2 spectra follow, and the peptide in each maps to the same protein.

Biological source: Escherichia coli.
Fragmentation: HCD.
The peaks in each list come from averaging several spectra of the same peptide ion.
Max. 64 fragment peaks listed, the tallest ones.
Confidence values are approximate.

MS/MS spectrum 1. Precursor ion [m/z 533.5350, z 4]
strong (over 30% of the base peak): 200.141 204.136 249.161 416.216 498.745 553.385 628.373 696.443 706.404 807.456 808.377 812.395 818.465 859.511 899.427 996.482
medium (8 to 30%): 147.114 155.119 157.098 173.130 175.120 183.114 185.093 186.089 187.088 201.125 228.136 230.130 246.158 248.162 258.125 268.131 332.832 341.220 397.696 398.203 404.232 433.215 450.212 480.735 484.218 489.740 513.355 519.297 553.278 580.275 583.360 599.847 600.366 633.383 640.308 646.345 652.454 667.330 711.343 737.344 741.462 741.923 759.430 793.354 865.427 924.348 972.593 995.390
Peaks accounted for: 147.114 is y1 +K | 204.136 is y2 +G | 416.216 is y4 +PD | 553.278 is y5 +H | 640.308 is y6 +S | 711.343 is y7 +A | 812.395 is y8 +T | 899.427 is y9 +S | 450.212 is y9(2+) | 996.482 is y10 +P | 498.745 is y10(2+) | 332.832 is y10(3+) | 580.275 is y11(2+) +Y | 228.136 is b2 +NL | 341.220 is b3 +L | 583.360 is b6 +KGG | 696.443 is b7 +I | 859.511 is b8 +Y | 972.593 is b9 +L | 398.203 is y4-18 | 397.696 is y8-18(2+) | 489.740 is y10-18(2+) | 200.141 is a2 | 157.098 is internal PS-28 | 185.093 is internal PS
Best match: NLLKGGIYLYPSTASHPDGK
How sure: confident

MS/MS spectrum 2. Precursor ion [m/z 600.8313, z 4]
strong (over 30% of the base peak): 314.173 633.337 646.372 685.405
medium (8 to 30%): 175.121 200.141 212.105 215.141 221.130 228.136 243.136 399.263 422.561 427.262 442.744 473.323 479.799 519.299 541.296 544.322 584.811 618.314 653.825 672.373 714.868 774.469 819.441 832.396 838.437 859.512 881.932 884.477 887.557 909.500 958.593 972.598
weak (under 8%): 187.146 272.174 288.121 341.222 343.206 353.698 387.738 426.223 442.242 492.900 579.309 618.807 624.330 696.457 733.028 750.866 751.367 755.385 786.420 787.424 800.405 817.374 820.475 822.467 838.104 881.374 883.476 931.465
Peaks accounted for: 175.121 is y1 +R | 473.323 is y4 +GKL | 685.405 is y6 +PD | 343.206 is y6(2+) | 822.467 is y7 +H | 909.500 is y8 +S | 541.296 is y10(2+) +TA | 584.811 is y11(2+) +S | 633.337 is y12(2+) +P | 422.561 is y12(3+) | 714.868 is y13(2+) +Y | 228.136 is b2 +NL | 341.222 is b3 +L | 859.512 is b8 | 972.598 is b9 +L | 624.330 is y12-18(2+) | 200.141 is a2
Best match: NLLKGGIYLYPSTASHPDGKLR
How sure: confident

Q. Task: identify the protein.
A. Fructose-1,6-bisphosphatase class 1 (fbp, P0A993).

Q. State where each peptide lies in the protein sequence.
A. NLLKGGIYLYPSTASHPDGK (250-269), NLLKGGIYLYPSTASHPDGKLR (250-271).

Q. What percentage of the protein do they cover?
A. The sequence coverage is 22 of 332 residues, equal to 7%.